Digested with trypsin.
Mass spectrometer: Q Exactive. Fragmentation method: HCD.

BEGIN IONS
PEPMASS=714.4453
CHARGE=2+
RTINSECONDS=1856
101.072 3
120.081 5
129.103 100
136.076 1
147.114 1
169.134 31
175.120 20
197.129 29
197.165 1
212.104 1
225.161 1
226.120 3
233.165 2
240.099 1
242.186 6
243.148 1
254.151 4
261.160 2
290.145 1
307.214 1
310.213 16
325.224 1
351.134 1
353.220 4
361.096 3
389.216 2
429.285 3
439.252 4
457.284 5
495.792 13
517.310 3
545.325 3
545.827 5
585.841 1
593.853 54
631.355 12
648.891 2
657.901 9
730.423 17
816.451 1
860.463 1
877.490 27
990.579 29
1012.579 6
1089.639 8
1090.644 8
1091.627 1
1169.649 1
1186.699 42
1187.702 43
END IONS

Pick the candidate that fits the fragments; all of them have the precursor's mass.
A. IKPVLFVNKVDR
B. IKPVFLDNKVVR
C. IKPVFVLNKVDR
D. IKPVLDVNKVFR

The answer is A.

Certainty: almost certain, 99%
Peak identities: 120.081 immonium F, 169.134 internal-PV-28, 175.120 y(1), 197.129 internal-PV, 225.161 b(2)-17, 233.165 internal-LF-28, 242.186 b(2), 243.148 internal-NK, 261.160 internal-LF, 290.145 y(2), 310.213 internal-PVL, 325.224 internal-KPV, 389.216 y(3), 439.252 y(7)^2, 457.284 internal-PVLF, 495.792 y(8)^2, 517.310 y(4), 545.325 y(9)^2, 593.853 y(10)^2, 631.355 y(5), 648.891 y(11)-18^2, 657.901 y(11)^2, 730.423 y(6), 860.463 y(7)-17, 877.490 y(7), 990.579 y(8), 1089.639 y(9), 1090.644 y(9) 13C, 1186.699 y(10), 1187.702 y(10) 13C